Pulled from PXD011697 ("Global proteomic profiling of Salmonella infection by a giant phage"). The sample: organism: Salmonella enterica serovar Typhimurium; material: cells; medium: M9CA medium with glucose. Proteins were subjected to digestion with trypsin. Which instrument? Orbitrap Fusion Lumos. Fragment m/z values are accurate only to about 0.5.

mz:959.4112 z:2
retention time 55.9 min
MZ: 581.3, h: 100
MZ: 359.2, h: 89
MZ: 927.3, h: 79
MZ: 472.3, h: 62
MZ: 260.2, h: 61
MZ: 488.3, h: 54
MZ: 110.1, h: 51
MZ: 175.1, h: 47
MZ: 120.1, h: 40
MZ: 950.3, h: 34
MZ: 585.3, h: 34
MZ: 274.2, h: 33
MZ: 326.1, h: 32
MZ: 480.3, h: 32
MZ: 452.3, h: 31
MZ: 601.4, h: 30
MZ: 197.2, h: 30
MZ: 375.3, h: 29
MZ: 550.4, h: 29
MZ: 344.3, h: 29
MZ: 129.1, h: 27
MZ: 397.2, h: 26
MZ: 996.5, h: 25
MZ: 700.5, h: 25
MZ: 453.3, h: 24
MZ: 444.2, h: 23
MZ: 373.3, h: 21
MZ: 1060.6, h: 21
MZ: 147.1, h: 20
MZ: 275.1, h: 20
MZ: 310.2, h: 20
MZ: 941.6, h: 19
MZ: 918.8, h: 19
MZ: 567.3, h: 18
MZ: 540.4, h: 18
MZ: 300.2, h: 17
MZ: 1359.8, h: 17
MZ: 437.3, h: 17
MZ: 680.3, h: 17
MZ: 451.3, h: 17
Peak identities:
mz,ion
120.1,immonium F
129.1,y1-H2O
147.1,y1
274.2,b3-H2O
310.2,y2
397.2,y3
581.3,y5
950.3,precursor-H2O++
1060.6,y9
Match: GSFAGAM[Oxidation]GYGQFM[Oxidation]PSSYK (0.90)
Monoisotopic mass: 1916.8073 Da | Cleavages seen: 5 of 17 | Measured neutral mass: 1916.808 Da